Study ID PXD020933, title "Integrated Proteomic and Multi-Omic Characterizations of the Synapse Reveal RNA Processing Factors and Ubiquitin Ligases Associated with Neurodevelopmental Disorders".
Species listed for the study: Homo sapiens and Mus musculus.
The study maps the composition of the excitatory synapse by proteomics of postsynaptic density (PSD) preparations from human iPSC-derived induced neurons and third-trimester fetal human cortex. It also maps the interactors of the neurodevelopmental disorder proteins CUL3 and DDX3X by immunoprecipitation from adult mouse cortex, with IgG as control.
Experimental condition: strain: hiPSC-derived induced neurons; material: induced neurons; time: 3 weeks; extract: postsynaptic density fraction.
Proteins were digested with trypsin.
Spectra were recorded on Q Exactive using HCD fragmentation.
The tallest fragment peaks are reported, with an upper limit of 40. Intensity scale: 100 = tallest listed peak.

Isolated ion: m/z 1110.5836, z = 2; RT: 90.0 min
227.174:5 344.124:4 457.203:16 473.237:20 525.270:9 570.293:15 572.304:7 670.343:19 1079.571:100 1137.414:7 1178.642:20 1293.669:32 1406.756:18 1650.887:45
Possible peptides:
#1 ILDGGNPFLDVPQALSATTYK (fairly high)
Modified residues: none; Calculated monoisotopic mass: 2219.1474 Da; Error: +2.4 ppm; Share of listed intensity explained: 88%; Backbone bonds with an ion: 7 of 20; Source protein: PH and SEC7 domain-containing protein 2 (PSD2, Q9BQI7); Residues: 495-515; Organism: Homo sapiens; Precursor neutral mass: 2219.153 Da
Fragment annotation: 227.174 -> b(2) | 344.124 -> DGGN internal | 473.237 -> PFLD internal | 570.293 -> b(6) | 670.343 -> y(6) | 1079.571 -> y(10) | 1178.642 -> y(11) | 1293.669 -> y(12) | 1406.756 -> y(13) | 1650.887 -> y(15)